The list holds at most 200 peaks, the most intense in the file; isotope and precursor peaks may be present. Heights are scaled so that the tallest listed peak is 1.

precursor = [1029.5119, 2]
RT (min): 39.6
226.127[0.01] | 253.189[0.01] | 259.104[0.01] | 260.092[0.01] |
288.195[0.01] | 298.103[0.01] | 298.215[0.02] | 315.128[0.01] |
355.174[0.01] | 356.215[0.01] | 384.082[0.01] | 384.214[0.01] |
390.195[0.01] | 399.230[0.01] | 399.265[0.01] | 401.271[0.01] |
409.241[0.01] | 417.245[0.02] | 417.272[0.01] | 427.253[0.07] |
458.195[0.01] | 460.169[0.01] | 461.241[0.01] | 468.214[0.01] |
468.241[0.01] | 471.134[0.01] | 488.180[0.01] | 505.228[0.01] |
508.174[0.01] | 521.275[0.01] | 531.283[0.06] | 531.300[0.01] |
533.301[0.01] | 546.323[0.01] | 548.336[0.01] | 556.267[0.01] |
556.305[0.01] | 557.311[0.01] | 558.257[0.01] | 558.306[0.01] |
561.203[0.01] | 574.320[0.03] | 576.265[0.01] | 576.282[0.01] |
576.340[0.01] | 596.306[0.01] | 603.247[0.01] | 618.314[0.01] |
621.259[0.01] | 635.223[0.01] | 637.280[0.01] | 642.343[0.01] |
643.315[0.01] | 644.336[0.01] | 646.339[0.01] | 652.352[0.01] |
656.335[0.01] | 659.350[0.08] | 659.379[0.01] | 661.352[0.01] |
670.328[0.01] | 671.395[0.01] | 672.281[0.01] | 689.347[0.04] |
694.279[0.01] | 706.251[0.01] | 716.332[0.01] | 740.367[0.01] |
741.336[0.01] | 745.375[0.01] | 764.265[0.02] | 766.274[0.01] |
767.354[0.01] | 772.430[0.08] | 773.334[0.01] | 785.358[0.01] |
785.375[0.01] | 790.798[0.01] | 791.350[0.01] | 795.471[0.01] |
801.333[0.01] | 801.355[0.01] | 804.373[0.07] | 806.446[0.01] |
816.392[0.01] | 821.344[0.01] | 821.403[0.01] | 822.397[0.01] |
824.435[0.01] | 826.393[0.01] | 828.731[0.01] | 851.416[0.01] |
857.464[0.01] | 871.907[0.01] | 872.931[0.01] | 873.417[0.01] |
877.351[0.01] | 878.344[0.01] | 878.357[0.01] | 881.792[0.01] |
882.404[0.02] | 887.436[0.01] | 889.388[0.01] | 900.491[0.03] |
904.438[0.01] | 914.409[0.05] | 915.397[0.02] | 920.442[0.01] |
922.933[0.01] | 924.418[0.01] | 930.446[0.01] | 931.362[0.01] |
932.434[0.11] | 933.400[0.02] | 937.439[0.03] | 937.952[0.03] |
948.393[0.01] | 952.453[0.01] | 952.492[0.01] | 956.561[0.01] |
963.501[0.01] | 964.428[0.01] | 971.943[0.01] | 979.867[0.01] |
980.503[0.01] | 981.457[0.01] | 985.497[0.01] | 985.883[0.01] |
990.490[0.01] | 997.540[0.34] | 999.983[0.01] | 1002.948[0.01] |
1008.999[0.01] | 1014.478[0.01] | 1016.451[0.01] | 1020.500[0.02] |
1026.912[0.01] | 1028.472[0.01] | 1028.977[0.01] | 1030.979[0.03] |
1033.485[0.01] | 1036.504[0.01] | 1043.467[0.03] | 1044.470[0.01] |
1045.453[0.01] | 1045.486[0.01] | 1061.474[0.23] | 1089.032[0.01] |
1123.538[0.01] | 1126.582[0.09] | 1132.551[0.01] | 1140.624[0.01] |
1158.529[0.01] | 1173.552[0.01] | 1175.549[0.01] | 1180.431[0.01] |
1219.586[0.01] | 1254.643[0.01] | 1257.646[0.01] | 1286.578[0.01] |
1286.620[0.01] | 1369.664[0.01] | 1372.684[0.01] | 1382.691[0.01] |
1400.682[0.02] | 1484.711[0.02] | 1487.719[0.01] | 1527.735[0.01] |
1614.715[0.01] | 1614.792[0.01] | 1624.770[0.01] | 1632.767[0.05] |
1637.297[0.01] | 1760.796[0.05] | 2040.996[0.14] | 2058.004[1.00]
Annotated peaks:
- 2058.00: precursor+
- 997.54: y(8)+
- 1061.47: b(9)+
- 932.43: b(8)+
- 1126.58: y(9)+
- 659.35: y(5)+
- 772.43: y(6)+
- 804.37: b(7)+
- 427.25: b(4)+
- 531.28: y(4)+
- 914.41: b(8)-H2O+
- 1760.80: y(14)+
- 689.35: b(6)+
- 937.44: y(15)++
- 574.32: b(5)+
- 1043.47: b(9)-H2O+
- 900.49: y(7)+
- 417.25: y(3)+
- 1020.50: precursor-H2O++
- 298.22: b(3)+
- 915.40: b(8)-NH3+
- 1484.71: y(12)+
- 816.39: y(13)++
- 661.35: a(6)+
- 505.23: int(LEFD)
- 1254.64: y(10)+
- 904.44: a(8)+
- 1286.58: b(11)+
- 546.32: a(5)+
- 1369.66: y(11)+
- 1044.47: b(9)-H2O+ iso1
- 1033.49: a(9)+
- 1624.77: b(14)-NH3+
- 468.24: int(EPQL)
- 409.24: b(4)-H2O+
- 871.91: y(14)-H2O++
- 980.50: y(8)-NH3+
- 556.31: b(5)-H2O+
- 399.23: y(3)-H2O+
- 1614.72: y(13)-NH3+
- 1158.53: b(10)+
- 356.22: int(LLE)
- 1527.74: b(13)+
Peptide candidates: {"ALLEFDDQEPQLQNEIR": "99%"}
Modifications: none
Chemical formula: C89H140N24O32
Calculated mass: 2057.0065 Da
Cleavages seen: 13 of 16
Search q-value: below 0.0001
Source protein: Phosphoenolpyruvate synthase (ppsA, P23538)
Residues: 526-542
Measured neutral mass: 2057.009 Da
Order not fixed by the main ion series: A1-L2, E15-R17

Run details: Species in the dataset: Saccharomyces cerevisiae and Escherichia coli str. K-12 substr. W3110. Experimental condition: extract: newly synthesised protein eluate (amino acid-blocked streptavidin beads). The digesting enzyme was trypsin. Data acquired on Bruker Daltonics timsTOF series.